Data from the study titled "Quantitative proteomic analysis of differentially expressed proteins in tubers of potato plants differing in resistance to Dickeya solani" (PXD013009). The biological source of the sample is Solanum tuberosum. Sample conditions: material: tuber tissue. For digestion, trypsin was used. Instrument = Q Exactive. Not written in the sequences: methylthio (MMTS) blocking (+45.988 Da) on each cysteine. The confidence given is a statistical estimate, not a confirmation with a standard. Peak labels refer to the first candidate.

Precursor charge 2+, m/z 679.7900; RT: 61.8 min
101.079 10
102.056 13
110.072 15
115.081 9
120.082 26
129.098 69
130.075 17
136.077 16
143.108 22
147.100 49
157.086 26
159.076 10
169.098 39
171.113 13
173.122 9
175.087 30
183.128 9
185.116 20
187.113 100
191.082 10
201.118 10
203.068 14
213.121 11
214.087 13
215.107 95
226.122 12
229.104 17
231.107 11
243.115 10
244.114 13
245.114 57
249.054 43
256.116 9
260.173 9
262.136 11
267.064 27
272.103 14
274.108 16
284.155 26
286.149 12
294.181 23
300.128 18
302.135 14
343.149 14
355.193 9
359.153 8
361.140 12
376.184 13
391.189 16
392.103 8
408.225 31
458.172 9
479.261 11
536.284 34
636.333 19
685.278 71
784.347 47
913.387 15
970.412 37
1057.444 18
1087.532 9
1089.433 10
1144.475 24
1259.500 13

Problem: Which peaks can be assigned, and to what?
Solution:
  294.18 y2
  408.23 y3
  479.26 y4
  536.28 y5
  685.28 y6
  784.35 y7
  913.39 y8
  970.41 y9
  1057.44 y10
  1144.48 y11
  1259.50 y12
  302.14 b3
  392.10 int CGAN
  102.06 E immonium
  120.08 F immonium

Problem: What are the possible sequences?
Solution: VDSSGEVCGANFK (almost certain)

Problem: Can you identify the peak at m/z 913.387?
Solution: m/z 913.387 is labelled y8, which refers to the last 8 residues (EVCGANFK), charge 1+.

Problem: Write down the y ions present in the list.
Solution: y2, y3, y4, y5, y6, y7, y8, y9, y10, y11 and y12.

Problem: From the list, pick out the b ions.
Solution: b3.